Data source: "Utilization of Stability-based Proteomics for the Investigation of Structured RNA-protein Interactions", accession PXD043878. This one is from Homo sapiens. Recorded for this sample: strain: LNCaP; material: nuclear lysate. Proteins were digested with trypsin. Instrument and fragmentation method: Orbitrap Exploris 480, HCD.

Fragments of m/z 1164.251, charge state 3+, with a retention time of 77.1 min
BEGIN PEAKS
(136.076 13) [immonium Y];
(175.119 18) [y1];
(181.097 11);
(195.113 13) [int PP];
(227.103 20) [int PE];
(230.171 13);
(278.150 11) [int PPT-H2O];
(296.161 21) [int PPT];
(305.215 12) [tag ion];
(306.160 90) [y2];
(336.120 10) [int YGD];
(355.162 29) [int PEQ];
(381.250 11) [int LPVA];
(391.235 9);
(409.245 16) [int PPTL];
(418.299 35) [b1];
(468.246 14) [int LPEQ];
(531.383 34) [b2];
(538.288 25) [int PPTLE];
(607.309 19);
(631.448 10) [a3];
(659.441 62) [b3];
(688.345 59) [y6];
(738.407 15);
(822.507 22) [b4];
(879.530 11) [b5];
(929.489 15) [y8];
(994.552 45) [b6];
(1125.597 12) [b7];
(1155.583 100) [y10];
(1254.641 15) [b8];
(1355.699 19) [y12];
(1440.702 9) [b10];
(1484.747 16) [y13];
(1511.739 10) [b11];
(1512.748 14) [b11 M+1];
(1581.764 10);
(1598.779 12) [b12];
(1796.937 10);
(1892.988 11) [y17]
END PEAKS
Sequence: (tmtpro)-LLQYGDMEEGASPPTLESLPEQLPVADMR, probability 0.99
Modified residues: a TMTpro tag on the N-terminus | Elemental formula: C146[13C]7H245N35[15N]2O51S2 | Monoisotopic mass: 3489.7332 Da | Share of listed intensity explained: 90% | Bond coverage: 18 of 28 | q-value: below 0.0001 | Neutral mass: 3489.731 Da